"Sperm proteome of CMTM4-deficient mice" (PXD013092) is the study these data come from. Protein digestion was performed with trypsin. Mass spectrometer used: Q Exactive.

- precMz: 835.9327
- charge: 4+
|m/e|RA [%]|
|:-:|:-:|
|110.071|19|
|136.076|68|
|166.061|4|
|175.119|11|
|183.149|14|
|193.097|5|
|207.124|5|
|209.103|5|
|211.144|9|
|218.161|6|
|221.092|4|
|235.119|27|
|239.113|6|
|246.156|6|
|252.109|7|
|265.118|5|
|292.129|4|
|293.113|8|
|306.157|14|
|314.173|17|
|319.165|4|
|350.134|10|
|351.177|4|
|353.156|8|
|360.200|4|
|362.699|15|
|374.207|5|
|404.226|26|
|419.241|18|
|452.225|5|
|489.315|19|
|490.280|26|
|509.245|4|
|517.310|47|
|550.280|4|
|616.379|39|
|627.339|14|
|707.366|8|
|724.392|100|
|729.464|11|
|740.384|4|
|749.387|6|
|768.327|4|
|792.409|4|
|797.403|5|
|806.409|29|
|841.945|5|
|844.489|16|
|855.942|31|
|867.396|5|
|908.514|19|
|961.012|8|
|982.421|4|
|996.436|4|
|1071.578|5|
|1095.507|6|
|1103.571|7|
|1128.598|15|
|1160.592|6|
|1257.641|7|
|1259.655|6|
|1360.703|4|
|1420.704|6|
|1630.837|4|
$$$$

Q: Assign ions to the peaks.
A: 724.392 -> y6; 136.076 -> imm. Y; 517.310 -> b4; 616.379 -> b5; 855.942 -> b16++; 806.409 -> b15++; 235.119 -> internal-PH; 404.226 -> b3; 490.280 -> y4; 110.071 -> imm. H; 908.514 -> y8; 489.315 -> a4; 419.241 -> y3; 314.173 -> y5++; 844.489 -> b7; 362.699 -> y6++; 1128.598 -> y10; 627.339 -> y5; 183.149 -> internal-PI-CO; 306.157 -> y2; 729.464 -> b6; 175.119 -> y1; 350.134 -> internal-YEG; 211.144 -> internal-PI; 961.012 -> b18++; 293.113 -> internal-YE; 707.366 -> y6-NH3; 353.156 -> internal-THN; 252.109 -> internal-HN; 1257.641 -> y11; 1103.571 -> b10; 246.156 -> b1; 1160.592 -> b11; 749.387 -> b14++; 1259.655 -> b12; 239.113 -> internal-TH; 1420.704 -> y12; 218.161 -> a1; 1071.578 -> y9; 374.207 -> internal-PIY; 265.118 -> internal-YE-CO; 797.403 -> b15-H2O++; 193.097 -> internal-GY-CO; 207.124 -> internal-PH-CO; 452.225 -> internal-VTHN; 209.103 -> internal-HA; 550.280 -> internal-PHAIM; 1630.837 -> y14; 292.129 -> internal-GYA; 740.384 -> b14-H2O++; 221.092 -> internal-GY; 351.177 -> internal-HNV; 1360.703 -> b13

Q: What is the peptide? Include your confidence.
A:
#1 [iTRAQ4plex]-TTGIVLDSGDGVTHNVPIYEGYALPHAIMR	99%

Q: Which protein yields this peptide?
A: Actin, alpha skeletal muscle (Acta1, P68134), residues 150 to 179 (not unique: other genes encoding it, 4).